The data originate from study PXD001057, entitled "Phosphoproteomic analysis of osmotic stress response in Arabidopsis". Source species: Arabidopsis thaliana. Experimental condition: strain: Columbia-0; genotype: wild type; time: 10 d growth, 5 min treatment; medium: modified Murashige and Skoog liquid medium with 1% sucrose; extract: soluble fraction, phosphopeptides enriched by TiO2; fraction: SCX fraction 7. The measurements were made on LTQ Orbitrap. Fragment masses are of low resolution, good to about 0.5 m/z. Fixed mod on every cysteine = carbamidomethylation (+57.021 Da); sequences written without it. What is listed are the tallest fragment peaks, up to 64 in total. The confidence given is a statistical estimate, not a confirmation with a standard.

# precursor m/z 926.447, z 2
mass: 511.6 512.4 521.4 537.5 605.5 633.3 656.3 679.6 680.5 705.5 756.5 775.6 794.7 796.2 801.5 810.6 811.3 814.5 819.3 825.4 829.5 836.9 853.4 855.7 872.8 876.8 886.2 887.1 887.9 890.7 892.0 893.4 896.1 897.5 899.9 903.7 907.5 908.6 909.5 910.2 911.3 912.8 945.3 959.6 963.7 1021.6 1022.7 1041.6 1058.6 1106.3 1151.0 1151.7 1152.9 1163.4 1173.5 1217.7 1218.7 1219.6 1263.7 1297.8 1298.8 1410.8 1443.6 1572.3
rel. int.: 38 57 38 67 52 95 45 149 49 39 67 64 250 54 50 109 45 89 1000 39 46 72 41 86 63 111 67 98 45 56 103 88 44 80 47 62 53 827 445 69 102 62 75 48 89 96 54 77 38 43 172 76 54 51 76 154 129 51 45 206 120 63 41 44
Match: NTPEIFELNN(+0.98)GTM(+15.99)QVK (prob. 0.98)
Mods: deamidation on N10 and oxidation on M13 | Molecular formula: C79H126N20O29S | Order not fixed by the main ion series: N1-T2, P3-E4, G11-T12, M13-K16
Fragment annotation:
mz,ion
521.4,y4
679.6,y6
794.7,y7
908.6,y8
1021.6,y9
511.6,y9^2+
1151.0,y10
1297.8,y11
1410.8,y12
819.3,y14^2+
1058.6,b9
605.5,y5-17
890.7,y8-18
537.5,b5-18
814.5,b7-17
1041.6,b9-17
680.5,y6 isotope
909.5,y8 isotope
1022.7,y9 isotope
1298.8,y11 isotope